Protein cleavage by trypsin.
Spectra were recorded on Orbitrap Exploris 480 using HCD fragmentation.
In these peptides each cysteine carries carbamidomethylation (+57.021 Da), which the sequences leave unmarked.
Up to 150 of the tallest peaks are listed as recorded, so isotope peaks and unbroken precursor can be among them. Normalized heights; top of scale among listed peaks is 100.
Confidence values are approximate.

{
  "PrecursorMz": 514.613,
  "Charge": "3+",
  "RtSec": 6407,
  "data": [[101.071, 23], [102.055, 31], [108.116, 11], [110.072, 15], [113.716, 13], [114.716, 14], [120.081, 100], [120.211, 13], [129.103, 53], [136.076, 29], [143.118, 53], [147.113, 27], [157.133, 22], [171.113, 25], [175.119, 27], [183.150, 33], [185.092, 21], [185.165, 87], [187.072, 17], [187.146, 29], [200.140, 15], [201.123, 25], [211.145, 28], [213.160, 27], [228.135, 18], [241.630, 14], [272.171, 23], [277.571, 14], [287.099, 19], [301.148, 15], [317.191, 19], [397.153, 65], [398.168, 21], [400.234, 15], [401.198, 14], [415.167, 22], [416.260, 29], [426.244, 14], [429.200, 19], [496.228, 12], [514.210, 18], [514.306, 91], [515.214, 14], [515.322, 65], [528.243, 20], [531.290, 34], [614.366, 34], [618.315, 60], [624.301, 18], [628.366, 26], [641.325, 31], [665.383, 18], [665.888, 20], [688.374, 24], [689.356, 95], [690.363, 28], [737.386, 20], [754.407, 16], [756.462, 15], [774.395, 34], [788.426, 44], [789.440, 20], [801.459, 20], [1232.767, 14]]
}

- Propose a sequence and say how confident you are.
  DGNLQLLVASDVAAR
Chance of being right: 0.99

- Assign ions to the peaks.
  101.071,Q immonium
175.119,y1
287.099,b3
301.148,y6-NH3^2
317.191,y3
416.260,y4
528.243,b5
531.290,y5
618.315,y6
624.301,b6-NH3
628.366,y12^2
641.325,b6
689.356,y7
690.363,y7 13C
737.386,b7-NH3
754.407,b7
788.426,y8

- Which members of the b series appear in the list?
  b3, b5, b6 and b7.